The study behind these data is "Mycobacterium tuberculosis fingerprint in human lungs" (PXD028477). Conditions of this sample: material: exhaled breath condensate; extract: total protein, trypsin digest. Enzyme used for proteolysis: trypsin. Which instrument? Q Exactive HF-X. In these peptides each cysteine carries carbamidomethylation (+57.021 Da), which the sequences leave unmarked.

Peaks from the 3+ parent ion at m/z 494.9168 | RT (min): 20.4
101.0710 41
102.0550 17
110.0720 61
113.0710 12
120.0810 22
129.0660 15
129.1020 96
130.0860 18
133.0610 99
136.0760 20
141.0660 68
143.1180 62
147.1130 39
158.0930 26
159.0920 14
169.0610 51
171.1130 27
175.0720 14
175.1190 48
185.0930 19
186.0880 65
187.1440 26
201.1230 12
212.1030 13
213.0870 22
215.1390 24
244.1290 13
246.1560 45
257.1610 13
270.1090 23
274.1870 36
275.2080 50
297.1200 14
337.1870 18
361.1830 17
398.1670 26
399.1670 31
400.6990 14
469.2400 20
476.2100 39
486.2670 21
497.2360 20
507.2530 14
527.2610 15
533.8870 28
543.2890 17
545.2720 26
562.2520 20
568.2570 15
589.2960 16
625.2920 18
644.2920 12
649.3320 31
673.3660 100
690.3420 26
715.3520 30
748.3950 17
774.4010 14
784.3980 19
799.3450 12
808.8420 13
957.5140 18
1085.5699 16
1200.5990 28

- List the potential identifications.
  ANPDGAGVQPWDKK
How sure: 0.99

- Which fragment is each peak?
  673.3660 [y5]; 129.1020 [y1-H2O]; 186.0880 [b2]; 169.0610 [b2-NH3]; 275.2080 [y2]; 101.0710 [Q immonium]; 147.1130 [y1]; 399.1670 [int PWD]; 649.3320 [y12²⁺]; 1200.5990 [y11]; 398.1670 [b4]; 158.0930 [a2]; 270.1090 [int PDG]; 497.2360 [int PDGAGV]; 784.3980 [y6-NH3]; 130.0860 [y1-NH3]; 957.5140 [y8]; 337.1870 [y5²⁺]; 543.2890 [y10²⁺]; 1085.5699 [y10]; 527.2610 [int PWDK]; 159.0920 [W immonium]
Another precursor seems to contribute: GIQTLDDAR (2+, m/z 494.76): 171.1130 [b2]; 175.1190 [y1]; 246.1560 [y2]; 361.1830 [y3]; 476.2100 [y4]; 589.2960 [y5]; 690.3420 [y6]